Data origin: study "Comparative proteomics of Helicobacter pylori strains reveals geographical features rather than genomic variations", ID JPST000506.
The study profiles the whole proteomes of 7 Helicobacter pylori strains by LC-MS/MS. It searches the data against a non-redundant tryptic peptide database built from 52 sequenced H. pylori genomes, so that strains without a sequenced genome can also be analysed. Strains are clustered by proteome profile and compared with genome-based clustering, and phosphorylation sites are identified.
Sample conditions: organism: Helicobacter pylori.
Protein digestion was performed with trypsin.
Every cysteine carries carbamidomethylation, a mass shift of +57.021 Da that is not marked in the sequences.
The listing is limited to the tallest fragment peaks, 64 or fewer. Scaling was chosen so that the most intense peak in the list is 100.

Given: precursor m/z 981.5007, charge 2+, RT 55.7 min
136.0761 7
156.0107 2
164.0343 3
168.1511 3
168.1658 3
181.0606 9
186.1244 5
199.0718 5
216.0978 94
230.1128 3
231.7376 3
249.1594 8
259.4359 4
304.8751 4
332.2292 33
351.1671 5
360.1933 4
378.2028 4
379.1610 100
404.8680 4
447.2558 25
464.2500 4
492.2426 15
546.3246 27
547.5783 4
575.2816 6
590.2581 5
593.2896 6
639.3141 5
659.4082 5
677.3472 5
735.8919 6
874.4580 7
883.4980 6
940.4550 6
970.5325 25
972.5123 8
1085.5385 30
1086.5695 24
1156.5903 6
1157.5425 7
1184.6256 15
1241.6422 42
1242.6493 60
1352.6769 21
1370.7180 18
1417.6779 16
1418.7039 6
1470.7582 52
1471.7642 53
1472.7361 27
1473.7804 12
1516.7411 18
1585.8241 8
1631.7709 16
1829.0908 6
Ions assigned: 332.2292 is y3; 447.2558 is y4; 546.3246 is y5; 659.4082 is y6; 883.4980 is y8; 970.5325 is y9; 1184.6256 is y11; 1241.6422 is y12; 1470.7582 is y14; 216.0978 is b2; 379.1610 is b3; 492.2426 is b4; 593.2896 is b5; 1352.6769 is y13-NH3; 199.0718 is b2-NH3; 575.2816 is b5-H2O; 351.1671 is a3; 464.2500 is a4; 186.1244 is int. GK; 230.1128 is int. TQ; 360.1933 is int. YLT-H2O; 378.2028 is int. YLT; 136.0761 is imm. Y; 1242.6493 is y12 13C; 1471.7642 is y14 13C
Candidate: SQYLTQGVDSSHIVDGKK (prob. 99%)
PTMs: none
Monoisotopic mass: 1960.9854 Da
Bond coverage: 12 of 17
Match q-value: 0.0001
From protein: Tumor necrosis factor alpha-inducing protein (AA977_02720, A0A1A9HEG3)
Residues: 49-66
Measured neutral mass: 1960.987 Da
Order not fixed by the main ion series: S1-Q2, V8-D9, S11-H12, G16-K18